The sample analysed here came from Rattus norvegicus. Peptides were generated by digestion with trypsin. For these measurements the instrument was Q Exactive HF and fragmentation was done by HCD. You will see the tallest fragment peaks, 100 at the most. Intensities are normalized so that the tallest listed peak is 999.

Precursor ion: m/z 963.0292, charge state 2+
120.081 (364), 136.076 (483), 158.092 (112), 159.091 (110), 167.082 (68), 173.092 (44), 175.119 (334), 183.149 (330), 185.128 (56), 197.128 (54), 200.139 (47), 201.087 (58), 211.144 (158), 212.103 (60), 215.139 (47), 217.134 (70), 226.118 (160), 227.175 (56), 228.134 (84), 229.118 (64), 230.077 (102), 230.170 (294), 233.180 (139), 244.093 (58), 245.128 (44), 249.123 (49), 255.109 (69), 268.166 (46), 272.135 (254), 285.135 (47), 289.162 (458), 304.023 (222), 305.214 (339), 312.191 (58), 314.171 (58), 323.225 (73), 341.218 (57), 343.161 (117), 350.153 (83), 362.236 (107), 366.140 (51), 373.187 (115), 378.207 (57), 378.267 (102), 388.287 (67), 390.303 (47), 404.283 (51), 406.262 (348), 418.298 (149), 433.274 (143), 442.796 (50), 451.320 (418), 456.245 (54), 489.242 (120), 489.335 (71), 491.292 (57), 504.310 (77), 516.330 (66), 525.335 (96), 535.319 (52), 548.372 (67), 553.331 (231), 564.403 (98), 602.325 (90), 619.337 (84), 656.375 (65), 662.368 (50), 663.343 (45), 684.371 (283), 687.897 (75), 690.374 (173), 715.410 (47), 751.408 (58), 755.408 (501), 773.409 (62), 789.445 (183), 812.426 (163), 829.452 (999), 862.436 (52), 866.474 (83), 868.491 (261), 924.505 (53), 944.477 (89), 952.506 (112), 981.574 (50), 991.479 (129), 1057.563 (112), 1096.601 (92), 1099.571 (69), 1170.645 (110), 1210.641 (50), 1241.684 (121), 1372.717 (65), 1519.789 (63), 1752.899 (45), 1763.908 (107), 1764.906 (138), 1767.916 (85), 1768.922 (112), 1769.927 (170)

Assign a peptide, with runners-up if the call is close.
[+304.2071]-TFMALLDNLLAENR
Estimated probability: 0.99
Competing matches: none

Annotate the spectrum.
imm F	120.081
y1-NH3	158.092
internal AE-CO	173.092
y1	175.119
internal AL	185.128
internal NL-CO	200.139
internal AE	201.087
internal LL	227.175
internal NL	228.134
internal LD	229.118
internal DN	230.077
internal EN	244.093
y2-NH3	272.135
y2	289.162
whole tag	305.214
internal LAE	314.171
internal NLL	341.218
internal LDN	343.161
internal FMA	350.153
a1	378.267
b1	406.262
internal LLDN	456.245
y4	489.242
a2	525.335
b2-H2O	535.319
b2	553.331
y5	602.325
a3	656.375
b3	684.371
y6	715.410
b4	755.408
y7-NH3	812.426
y7	829.452
b5	868.491
y8	944.477
b6	981.574
y9	1057.563
b7	1096.601
y10	1170.645
b8	1210.641
y11	1241.684
y12	1372.717
y13	1519.789

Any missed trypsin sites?
The peptide contains none.

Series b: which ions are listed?
b1, b2, b3, b4, b5, b6, b7 and b8.